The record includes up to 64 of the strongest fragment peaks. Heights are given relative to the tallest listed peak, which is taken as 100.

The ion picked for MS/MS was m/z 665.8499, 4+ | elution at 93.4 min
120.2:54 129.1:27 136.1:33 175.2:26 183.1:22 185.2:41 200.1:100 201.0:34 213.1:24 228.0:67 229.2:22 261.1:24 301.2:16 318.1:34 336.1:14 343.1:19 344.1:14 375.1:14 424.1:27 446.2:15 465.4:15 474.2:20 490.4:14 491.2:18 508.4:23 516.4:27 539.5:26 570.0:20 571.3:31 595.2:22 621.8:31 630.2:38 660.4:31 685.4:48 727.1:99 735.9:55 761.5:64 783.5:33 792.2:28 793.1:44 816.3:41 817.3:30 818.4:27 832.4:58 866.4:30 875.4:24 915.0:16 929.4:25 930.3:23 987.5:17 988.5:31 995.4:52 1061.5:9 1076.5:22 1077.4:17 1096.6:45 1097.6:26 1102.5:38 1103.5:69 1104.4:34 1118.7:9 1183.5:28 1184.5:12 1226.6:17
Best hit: IALGHHRDDILQTLFLNMFYGGK as its M+1 isotope
Reliability: good, 85%
Also possible: -
Modifications: none
Molecular formula: C122H187N33O32S
Calculated monoisotopic mass: 2658.3741 Da
Order taken from the database: I1-A2, L3-D9, N17-M18, G21-K23
Peak identities: y3 = 261.1 | y4 = 424.1 | y5 = 571.3 | y7 = 816.3 | y8 = 929.4 | y8(2+) = 465.4 | y9 = 1076.5 | y10(2+) = 595.2 | b2 = 185.2 | b9(2+) = 508.4 | b11(2+) = 621.8 | b12(2+) = 685.4 | b13(2+) = 735.9 | b13(3+) = 491.2 | b14(2+) = 792.2 | b15(2+) = 866.4 | b19(2+) = 1118.7 | y1-18 = 129.1 | b5-18 = 474.2 | b13-18(2+) = 727.1 | b14-18(2+) = 783.5 | a9 = 987.5 | immonium F = 120.2 | immonium Y = 136.1 | y9 iso1 = 1077.4

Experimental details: Peptides were generated by digestion with trypsin. Instrument and fragmentation method: Orbitrap Fusion, HCD. Low-resolution MS/MS; allow 0.5 m/z on fragment masses.